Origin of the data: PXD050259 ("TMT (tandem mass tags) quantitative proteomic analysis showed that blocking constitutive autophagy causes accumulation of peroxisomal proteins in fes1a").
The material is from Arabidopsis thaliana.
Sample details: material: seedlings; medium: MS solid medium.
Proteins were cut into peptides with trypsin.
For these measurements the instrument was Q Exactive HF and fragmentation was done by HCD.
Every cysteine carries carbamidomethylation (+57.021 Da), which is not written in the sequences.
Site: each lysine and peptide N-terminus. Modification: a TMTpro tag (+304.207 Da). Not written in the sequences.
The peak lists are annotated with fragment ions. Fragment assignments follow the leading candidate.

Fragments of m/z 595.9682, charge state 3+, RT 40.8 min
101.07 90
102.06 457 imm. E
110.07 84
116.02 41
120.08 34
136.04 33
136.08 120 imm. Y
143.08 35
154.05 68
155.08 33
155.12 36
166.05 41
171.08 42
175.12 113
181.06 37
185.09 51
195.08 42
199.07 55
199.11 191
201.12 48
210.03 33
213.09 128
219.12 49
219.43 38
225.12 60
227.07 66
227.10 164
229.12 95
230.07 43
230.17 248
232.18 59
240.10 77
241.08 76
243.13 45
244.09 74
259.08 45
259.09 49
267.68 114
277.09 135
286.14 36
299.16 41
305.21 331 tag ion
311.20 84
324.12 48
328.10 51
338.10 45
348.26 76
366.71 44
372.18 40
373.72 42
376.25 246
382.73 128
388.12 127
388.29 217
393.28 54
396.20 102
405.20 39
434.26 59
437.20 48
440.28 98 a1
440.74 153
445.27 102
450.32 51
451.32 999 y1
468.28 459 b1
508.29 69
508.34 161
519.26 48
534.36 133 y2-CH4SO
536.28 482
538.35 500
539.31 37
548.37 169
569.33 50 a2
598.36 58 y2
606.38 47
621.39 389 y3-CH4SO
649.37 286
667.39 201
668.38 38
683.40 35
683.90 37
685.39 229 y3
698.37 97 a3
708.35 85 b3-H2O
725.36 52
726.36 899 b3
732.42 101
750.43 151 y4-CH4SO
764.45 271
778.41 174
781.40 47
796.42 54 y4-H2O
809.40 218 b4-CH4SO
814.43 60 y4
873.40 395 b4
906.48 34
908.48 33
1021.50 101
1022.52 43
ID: YEEM[Oxidation]VESM[Oxidation]K
Estimated probability: 99%
Modifications: oxidation on M4 and oxidation on M8
Elemental formula: C64[13C]14H126N12[15N]4O26S2
Theoretical neutral mass: 1784.8822 Da
Measured neutral mass: 1784.883 Da